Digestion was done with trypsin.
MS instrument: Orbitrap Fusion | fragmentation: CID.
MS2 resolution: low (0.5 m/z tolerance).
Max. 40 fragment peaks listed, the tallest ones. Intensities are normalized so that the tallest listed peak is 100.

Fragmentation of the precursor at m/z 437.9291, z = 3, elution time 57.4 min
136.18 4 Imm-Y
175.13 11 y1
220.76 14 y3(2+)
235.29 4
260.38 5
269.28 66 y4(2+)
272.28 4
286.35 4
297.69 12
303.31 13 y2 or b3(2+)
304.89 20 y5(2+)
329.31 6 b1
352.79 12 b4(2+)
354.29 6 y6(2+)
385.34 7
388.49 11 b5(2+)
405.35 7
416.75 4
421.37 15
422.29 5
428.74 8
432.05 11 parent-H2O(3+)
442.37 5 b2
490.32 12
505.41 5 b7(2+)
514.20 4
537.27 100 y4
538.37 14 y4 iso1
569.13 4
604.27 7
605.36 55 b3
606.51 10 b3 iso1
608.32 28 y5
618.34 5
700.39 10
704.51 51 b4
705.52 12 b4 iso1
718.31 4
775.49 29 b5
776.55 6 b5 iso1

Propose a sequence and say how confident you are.
[+229.1629]-VLYVAPHQR
ID confidence: firm

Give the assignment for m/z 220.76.
The peak at m/z 220.76 belongs to y3(2+), i.e. the last 3 residues (HQR), charge 2+.

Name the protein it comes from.
Polyadenylate-binding protein (PAPYR_3454, A0ABQ8UML7), residues 877 to 885.

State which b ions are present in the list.
b1, b2, b3, b4, b5 and b7.